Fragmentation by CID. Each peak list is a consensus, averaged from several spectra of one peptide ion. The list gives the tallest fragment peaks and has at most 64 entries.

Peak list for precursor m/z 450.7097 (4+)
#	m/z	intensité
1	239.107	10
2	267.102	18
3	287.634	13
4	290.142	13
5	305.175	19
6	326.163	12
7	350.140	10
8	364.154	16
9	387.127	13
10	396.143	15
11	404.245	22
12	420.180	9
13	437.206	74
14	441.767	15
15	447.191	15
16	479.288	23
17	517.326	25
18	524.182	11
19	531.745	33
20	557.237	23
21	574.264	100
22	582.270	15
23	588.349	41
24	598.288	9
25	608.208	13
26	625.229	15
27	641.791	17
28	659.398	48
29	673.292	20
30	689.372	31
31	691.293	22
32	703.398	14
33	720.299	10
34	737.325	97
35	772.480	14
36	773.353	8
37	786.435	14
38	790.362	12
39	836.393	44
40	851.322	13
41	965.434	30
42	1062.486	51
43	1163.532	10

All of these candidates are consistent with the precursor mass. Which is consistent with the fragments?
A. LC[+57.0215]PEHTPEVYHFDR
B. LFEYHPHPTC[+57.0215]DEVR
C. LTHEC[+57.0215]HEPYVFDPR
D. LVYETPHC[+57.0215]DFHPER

A, peptide LC[+57.0215]PEHTPEVYHFDR. Matched ions (b and y): 11 for A, 1 for B, 0 for C and 0 for D.

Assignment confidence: near certain
Matched peaks: {"y(2) +DR": 290.142, "y(3) +F": 437.206, "y(4) +H": 574.264, "y(4)++": 287.634, "y(5) +Y": 737.325, "y(6) +V": 836.393, "y(7) +E": 965.434, "y(8) +P": 1062.486, "y(8)++": 531.745, "y(9) +T": 1163.532, "y(9)++": 582.270, "y(3)-NH3": 420.180, "y(4)-NH3": 557.237, "y(10)-H2O++": 641.791, "b(6)-H2O": 720.299, "b(11)-H2O++": 673.292, "int(HT)": 239.107, "int(EH)": 267.102, "int(PEV)": 326.163, "int(PEH)": 364.154, "int(C[+57.0215]PE)": 387.127, "int(C[+57.0215]PEH)": 524.182, "int(PEHTPE)": 691.293, "int(PEVYHF)": 773.353}